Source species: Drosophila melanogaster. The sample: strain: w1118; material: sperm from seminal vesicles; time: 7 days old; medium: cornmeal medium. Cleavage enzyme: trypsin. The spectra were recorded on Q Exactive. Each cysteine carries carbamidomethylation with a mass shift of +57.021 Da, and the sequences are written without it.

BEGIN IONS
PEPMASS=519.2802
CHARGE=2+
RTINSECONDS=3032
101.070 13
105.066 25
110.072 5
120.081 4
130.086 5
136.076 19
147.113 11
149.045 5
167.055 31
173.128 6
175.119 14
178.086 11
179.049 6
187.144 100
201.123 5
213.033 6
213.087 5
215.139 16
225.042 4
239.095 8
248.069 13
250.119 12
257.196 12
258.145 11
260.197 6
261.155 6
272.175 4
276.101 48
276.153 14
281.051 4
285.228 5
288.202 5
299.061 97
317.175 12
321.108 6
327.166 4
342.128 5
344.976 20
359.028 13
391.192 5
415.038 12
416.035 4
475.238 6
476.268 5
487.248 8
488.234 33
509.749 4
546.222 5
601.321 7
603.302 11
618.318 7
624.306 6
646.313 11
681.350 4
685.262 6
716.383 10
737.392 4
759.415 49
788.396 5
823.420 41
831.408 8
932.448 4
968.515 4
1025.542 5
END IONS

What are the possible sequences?
TLSLM(ox)SEIK
Probability: 98%
Alternative assignments: none close

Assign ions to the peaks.
147.113 y1, 260.197 y2, 476.268 y4, 823.420 y7, 215.139 b2, 130.086 y1-NH3, 187.144 a2